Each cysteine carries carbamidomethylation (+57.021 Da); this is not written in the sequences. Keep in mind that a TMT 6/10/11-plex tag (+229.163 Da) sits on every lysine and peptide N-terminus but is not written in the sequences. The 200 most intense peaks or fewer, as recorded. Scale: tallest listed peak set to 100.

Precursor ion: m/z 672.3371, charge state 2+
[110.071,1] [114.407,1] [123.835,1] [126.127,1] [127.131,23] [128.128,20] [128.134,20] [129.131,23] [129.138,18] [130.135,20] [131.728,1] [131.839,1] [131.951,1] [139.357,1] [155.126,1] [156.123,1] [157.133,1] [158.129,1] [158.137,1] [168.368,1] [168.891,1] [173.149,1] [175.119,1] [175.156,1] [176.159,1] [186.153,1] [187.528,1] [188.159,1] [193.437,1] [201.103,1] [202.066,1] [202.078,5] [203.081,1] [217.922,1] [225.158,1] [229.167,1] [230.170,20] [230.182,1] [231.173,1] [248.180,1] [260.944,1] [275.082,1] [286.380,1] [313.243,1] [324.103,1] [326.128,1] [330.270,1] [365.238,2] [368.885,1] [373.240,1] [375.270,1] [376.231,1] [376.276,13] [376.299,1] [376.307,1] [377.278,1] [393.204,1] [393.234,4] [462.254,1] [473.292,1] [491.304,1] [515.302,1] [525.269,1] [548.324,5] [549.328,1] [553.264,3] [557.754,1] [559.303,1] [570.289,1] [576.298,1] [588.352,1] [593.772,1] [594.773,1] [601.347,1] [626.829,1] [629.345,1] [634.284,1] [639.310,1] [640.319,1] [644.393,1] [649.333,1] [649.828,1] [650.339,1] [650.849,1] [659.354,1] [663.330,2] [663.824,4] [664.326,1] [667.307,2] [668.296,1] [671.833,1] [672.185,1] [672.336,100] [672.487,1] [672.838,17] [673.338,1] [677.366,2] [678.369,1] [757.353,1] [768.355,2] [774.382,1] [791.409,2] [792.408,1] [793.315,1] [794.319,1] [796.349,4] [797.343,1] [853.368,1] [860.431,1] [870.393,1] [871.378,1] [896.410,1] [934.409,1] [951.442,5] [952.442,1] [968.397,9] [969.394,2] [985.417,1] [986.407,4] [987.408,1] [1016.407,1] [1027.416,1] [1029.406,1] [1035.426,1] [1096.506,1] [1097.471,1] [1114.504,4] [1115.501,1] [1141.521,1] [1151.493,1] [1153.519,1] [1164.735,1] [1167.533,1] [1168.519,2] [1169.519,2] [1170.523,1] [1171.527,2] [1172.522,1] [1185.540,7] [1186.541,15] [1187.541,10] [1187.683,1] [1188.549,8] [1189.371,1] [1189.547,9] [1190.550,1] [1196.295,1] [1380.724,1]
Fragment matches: 376.28 is y1, 491.30 is y2, 548.32 is y3, 677.37 is y4, 791.41 is y5, 951.44 is y6, 393.23 is b1, 553.26 is b2, 667.31 is b3, 796.35 is b4, 853.37 is b5, 968.40 is b6, 473.29 is y2-H2O, 659.35 is y4-H2O, 774.38 is y5-NH3, 934.41 is y6-NH3, 365.24 is a1, 525.27 is a2, 639.31 is a3, 768.36 is a4, 663.33 is prec-H2O++, 663.82 is prec-NH3++, 672.34 is prec++, 230.17 is whole tag, 126.13 is reporter, 127.13 is reporter, 128.13 is reporter, 128.13 is reporter, 129.13 is reporter, 129.14 is reporter, 130.14 is reporter, 231.17 is whole tag iso1, 377.28 is y1 iso1, 549.33 is y3 iso1, 664.33 is prec-NH3++ iso1, 672.84 is prec++ iso1, 673.34 is prec++ iso2, 678.37 is y4 iso1, 792.41 is y5 iso1, 952.44 is y6 iso1, 969.39 is b6 iso1
Interpretation: YCNEGDK - 0.99
Mods: only the fixed ones | Mass error: +0.3 ppm | Matched intensity: 76% | Cleavages seen: 6 of 6 | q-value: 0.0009 | Protein match: Phosphatidylserine decarboxylase proenzyme (psd, A0A411DRF1) | Residues: 165-171 | Specificity: one end was not made by the enzyme

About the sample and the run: The sample was sourced from Chryseobacterium sp. P567. The sample: strain: WX1; material: cells; time: 24 h; medium: doxycycline degradation medium. The proteins had been digested by trypsin. Acquired on Orbitrap Exploris 480 with HCD.